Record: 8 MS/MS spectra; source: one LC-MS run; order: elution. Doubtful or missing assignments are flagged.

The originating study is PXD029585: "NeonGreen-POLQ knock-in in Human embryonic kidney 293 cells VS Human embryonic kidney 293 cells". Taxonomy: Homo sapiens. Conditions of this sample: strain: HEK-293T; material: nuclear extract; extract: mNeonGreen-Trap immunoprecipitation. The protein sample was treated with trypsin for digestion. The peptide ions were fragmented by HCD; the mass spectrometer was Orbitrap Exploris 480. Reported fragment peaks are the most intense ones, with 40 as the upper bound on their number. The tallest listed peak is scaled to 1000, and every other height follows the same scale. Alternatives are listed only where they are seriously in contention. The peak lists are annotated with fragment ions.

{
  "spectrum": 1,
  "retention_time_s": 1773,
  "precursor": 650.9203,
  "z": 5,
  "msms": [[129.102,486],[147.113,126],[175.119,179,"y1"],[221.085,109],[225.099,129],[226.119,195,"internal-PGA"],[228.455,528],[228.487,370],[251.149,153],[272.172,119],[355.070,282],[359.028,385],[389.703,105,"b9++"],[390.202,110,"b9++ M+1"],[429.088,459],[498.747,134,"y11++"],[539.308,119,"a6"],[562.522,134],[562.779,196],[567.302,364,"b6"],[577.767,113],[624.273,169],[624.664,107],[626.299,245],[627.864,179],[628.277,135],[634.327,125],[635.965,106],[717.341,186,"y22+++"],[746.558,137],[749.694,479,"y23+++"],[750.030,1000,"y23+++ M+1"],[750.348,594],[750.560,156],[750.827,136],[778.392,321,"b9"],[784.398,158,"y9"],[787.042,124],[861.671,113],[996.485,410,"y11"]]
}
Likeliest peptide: GRQPGAPGGPQPPGSDRNQCPAKPDGGGAPNGVR with an M+1 precursor (60%); none of these (40%)
Precursor neutral mass: 3249.565 Da (M+1 peak)

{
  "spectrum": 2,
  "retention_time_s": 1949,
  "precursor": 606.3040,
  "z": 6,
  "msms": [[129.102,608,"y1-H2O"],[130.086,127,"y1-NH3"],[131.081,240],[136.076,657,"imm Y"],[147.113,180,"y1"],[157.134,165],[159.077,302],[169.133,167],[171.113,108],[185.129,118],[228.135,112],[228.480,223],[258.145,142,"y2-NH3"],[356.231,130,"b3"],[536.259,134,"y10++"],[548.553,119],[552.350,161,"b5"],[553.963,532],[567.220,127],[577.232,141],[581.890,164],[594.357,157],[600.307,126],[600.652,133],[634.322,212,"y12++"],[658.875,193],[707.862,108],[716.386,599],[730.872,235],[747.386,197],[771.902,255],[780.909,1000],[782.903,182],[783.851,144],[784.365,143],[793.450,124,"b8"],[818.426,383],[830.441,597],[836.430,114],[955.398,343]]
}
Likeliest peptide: KLNPVPGSYPTQSCHPHLSPSHPVSQTQHASGQK with an M+1 precursor (60%); none of these (40%)
Precursor neutral mass: 3631.780 Da (M+1 peak)

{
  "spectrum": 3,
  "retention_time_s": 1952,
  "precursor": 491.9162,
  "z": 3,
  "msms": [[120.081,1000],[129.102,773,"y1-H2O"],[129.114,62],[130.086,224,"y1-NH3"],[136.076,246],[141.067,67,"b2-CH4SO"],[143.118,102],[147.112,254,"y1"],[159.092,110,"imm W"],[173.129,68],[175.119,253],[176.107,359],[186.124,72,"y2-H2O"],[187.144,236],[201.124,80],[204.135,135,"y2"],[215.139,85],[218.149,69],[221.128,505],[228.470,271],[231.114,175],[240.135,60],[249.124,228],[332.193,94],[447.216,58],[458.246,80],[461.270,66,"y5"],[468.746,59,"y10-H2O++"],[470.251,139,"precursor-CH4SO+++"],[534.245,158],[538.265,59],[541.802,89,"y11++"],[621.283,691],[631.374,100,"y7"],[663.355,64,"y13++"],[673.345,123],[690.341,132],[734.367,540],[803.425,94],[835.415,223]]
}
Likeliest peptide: M[Oxidation]GWKEGHGLGSLGK with an M+1 precursor (90%)
Mods: oxidation on M1; Organism: Homo sapiens; Precursor neutral mass: 1472.727 Da (M+1 peak)

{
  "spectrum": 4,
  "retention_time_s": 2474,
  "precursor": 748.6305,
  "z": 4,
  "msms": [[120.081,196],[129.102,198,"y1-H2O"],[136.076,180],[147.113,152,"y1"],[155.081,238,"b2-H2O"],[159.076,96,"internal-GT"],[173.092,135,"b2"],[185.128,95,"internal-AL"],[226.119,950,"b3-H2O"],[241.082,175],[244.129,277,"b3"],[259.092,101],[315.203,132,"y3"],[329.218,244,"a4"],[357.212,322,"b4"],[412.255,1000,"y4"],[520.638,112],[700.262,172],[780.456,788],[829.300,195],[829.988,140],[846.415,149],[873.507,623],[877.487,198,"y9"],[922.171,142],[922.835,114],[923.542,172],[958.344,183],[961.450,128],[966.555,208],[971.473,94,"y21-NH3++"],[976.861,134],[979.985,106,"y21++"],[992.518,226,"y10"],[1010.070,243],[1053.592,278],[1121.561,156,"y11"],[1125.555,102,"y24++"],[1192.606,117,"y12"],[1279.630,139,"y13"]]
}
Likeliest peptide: ATALVGTGAPGHPQASPGAASAEN[Deamidated]GGTHLPPAK (90%)
Mods: deamidation on N24; Mass error: +2.8 ppm; Organism: Homo sapiens; Precursor neutral mass: 2990.493 Da

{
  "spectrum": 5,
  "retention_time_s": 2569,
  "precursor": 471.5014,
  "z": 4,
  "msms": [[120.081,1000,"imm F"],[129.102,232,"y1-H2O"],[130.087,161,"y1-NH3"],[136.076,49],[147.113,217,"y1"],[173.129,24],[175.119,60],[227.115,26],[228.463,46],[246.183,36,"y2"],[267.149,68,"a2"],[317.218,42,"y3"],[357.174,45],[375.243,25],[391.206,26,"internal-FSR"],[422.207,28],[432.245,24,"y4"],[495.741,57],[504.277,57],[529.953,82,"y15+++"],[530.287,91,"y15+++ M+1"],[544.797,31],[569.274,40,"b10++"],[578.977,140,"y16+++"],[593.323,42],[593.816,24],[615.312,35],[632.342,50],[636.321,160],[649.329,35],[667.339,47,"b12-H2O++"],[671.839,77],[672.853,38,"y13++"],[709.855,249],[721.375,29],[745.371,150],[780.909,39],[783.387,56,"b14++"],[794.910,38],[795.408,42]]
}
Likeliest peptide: FFSRPSGRSDLTVDAVK with an M+1 precursor (99%)
Mods: none; Organism: Homo sapiens; Precursor neutral mass: 1881.976 Da (M+1 peak)

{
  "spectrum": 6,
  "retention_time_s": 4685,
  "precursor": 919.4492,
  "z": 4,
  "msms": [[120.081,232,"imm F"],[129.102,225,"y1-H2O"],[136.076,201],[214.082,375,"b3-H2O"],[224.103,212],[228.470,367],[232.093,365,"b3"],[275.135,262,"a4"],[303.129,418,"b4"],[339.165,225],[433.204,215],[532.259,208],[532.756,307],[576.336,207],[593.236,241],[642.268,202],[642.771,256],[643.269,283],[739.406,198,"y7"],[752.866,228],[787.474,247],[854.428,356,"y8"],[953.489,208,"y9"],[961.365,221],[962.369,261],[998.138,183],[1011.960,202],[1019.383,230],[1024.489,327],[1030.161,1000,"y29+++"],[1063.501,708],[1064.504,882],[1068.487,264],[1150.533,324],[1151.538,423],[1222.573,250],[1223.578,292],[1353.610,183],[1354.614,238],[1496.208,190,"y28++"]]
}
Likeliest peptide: SSGALGLPPSLLGAKDTEHEESSNDDLVDFSALSSK with an M+1 precursor (60%); none of these (40%)
Precursor neutral mass: 3673.768 Da (M+1 peak)

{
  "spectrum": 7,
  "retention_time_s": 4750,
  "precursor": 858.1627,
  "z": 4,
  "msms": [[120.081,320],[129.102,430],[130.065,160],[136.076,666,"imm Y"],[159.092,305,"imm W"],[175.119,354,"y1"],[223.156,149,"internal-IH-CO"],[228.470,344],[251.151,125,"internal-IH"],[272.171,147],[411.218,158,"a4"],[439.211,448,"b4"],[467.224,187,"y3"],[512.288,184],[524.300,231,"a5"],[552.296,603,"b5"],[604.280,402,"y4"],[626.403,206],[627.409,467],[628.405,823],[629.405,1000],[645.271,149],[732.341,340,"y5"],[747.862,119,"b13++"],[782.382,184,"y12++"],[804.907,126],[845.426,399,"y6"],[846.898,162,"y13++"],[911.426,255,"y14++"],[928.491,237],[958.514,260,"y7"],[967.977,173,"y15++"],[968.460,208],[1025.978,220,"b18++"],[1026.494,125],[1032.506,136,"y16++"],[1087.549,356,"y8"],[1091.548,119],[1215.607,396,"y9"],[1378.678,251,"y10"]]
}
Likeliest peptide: MGIHIPEKDASWELEENAYQELLQHYER with an M+1 precursor (99%)
Mods: none; Organism: Homo sapiens; Precursor neutral mass: 3428.622 Da (M+1 peak)

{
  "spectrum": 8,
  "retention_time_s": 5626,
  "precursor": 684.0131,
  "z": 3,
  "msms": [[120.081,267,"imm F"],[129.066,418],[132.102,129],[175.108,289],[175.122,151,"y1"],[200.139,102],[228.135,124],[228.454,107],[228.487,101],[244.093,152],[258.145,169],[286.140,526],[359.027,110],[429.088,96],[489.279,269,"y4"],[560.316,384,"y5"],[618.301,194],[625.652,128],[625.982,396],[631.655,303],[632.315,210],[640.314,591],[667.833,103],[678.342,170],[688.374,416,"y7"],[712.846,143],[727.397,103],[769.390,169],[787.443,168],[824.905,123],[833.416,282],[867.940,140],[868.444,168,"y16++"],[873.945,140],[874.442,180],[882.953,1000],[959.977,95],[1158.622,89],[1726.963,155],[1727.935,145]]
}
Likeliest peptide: QQGFDRNMLGTLAGANSLR with an M+1 precursor (50%); none of these (50%)
Precursor neutral mass: 2049.017 Da (M+1 peak)